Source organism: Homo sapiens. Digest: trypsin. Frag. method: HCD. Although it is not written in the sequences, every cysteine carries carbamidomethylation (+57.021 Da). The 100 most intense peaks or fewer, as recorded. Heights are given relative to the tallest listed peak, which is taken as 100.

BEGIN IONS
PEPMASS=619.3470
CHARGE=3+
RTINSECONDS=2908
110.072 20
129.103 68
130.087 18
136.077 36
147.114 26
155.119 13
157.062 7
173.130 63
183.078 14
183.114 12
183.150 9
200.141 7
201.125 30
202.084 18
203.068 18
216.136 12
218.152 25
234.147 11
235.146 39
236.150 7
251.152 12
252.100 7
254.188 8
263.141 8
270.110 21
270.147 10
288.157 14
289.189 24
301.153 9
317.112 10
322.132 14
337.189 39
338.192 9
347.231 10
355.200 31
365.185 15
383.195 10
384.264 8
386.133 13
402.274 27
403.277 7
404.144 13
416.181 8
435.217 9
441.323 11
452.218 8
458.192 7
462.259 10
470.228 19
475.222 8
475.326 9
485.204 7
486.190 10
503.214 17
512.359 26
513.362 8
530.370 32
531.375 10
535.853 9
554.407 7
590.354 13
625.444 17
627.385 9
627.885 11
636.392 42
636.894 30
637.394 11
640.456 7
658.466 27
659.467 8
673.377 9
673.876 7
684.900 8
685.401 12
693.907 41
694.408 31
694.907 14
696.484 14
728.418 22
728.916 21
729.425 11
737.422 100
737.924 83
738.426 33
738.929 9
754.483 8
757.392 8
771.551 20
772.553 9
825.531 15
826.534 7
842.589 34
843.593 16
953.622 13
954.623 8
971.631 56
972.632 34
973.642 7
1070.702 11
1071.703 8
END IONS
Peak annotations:
147.114,y1 +K
218.152,y2 +A
289.189,y3 +A
402.274,y4 +L
530.370,y5 +K
658.466,y6 +K
771.551,y7 +L
842.589,y8 +A
971.631,y9 +E
1070.702,y10 +V
535.853,y10^2+
636.392,y12^2+ +SN
693.907,y13^2+ +D
737.422,y14^2+ +S
183.078,b2 +[Gln->pyro-Glu]-QA
270.110,b3 +S
383.195,b4 +L
470.228,b5 +S
129.103,y1-18
130.087,y1-17
200.141,y2-18
201.125,y2-17
384.264,y4-18
953.622,y9-18
627.385,y12-18^2+
627.885,y12-17^2+
684.900,y13-18^2+
728.418,y14-18^2+
252.100,b3-18
365.185,b4-18
452.218,b5-18
355.200,a4
202.084,SN internal
203.068,SD internal
270.147,SLS-18 internal
288.157,SLS internal
301.153,SNV internal
317.112,DSN internal
404.144,SDSN internal
416.181,DSNV internal
441.323,ALKK internal
403.277,y4 isotope
531.375,y5 isotope
636.894,y12^2+ isotope
637.394,y12^2+ 2nd isotope
659.467,y6 isotope
685.401,y13-18^2+ isotope
694.408,y13^2+ isotope
694.907,y13^2+ 2nd isotope
728.916,y14-18^2+ isotope
737.924,y14^2+ isotope
738.426,y14^2+ 2nd isotope
738.929,y14^2+ 3rd isotope
772.553,y7 isotope
843.593,y8 isotope
954.623,y9-18 isotope
972.632,y9 isotope
973.642,y9 2nd isotope
1071.703,y10 isotope
Best hit: [Gln->pyro-Glu]-QASLSDSNVEALKKLAAK, confident, 99%
PTMs: cyclisation to pyroglutamate on the N-terminus | Elemental formula: C80H138N22O28 | Error: +7.6 ppm | Intensity explained: 68% | Taxon: Homo sapiens | Precursor neutral mass: 1855.019 Da